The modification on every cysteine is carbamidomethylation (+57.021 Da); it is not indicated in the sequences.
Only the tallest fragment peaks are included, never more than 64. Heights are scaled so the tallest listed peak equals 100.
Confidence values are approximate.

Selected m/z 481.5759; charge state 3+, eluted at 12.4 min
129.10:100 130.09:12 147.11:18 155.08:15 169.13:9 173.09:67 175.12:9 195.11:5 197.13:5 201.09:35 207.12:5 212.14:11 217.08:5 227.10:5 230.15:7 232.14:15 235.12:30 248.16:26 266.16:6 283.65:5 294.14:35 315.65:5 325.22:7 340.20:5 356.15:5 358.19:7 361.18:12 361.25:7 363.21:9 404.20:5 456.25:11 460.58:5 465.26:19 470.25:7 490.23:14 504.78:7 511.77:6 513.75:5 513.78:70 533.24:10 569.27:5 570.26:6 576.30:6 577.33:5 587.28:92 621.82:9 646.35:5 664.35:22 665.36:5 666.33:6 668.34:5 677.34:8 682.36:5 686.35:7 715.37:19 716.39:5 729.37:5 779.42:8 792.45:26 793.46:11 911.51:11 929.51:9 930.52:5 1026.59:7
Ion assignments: 129.10 y1-H2O | 130.09 y1-NH3 | 147.11 y1 | 173.09 a2 | 201.09 b2 | 230.15 y2-H2O | 248.16 y2 | 361.25 y3 | 363.21 int PHK | 456.25 y8-H2O(2+) | 465.26 y8(2+) | 504.78 y9-H2O(2+) | 513.78 y9(2+) | 621.82 y11(2+) | 664.35 y6 | 792.45 y7 | 929.51 y8
Best candidate: AETDPHKSSEITK (prob. 0.99)
Mods: none; Molecular formula: C60H99N17O24; Monoisotopic mass: 1441.7049 Da; Precursor mass error: +0.7 ppm; Backbone bonds with an ion: 8 of 12; From protein: E3 ubiquitin-protein ligase UBR4 (UBR4, Q5T4S7); Organism: Homo sapiens; Residues the ladder does not order: A1-E2, T3-D4, S8-E10

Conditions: The sample derives from Homo sapiens. Sample details: clinical group: histologically normal; time: fetal; material: gut; extract: basic reversed-phase peptide fractionation; method: basic reversed-phase fractionation, LTQ Orbitrap Elite; fraction: 05. The fragmentation method was HCD.